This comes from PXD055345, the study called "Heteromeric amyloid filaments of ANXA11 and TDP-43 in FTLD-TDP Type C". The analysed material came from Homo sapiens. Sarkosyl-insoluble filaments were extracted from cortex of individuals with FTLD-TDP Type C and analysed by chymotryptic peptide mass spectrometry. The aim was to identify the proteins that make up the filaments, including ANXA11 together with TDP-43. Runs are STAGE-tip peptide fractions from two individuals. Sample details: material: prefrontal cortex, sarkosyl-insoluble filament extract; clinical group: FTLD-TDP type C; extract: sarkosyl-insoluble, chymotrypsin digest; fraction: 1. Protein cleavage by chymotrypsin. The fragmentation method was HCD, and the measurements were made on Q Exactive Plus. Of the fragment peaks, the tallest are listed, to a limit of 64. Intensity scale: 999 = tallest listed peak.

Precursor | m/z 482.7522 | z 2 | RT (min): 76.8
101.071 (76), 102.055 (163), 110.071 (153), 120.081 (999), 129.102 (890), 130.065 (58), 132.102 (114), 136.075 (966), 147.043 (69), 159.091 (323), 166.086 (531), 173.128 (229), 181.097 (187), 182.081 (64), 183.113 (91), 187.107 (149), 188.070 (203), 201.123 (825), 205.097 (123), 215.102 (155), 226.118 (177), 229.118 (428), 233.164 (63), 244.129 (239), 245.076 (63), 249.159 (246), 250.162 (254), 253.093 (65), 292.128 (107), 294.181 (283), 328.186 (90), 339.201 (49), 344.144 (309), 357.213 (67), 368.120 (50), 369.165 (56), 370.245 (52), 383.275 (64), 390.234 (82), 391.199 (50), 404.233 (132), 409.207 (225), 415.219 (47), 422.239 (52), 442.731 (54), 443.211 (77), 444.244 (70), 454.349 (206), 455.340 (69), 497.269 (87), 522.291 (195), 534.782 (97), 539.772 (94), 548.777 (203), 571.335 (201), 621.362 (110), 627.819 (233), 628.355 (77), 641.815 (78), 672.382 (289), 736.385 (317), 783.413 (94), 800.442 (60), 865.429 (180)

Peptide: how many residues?
Its length is 8 residues.

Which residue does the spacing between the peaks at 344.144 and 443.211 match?
The distance between the peaks is 99.067, which fits the residue mass of valine (V), 99.068.

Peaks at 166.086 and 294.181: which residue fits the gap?
A difference of 128.095 is observed; it matches lysine (K), residue mass 128.095.

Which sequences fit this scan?
VEDVLDKF 0.99

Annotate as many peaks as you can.
ion	m/z
y(1)+	166.086
y(2)+	294.181
y(3)+	409.207
y(4)+	522.291
y(5)+	621.362
y(6)+	736.385
y(7)+	865.429
b(2)+	229.118
b(3)+	344.144
b(4)+	443.211
y(3)-H2O+	391.199
a(2)+	201.123
a(4)+	415.219
int DVL	328.186
int LDK	357.213
Imm-E	102.055
Imm-F	120.081

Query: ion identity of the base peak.
What appears at m/z 120.081 is Imm-F, namely the immonium ion of phenylalanine.

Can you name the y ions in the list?
y1, y2, y3, y4, y5, y6 and y7.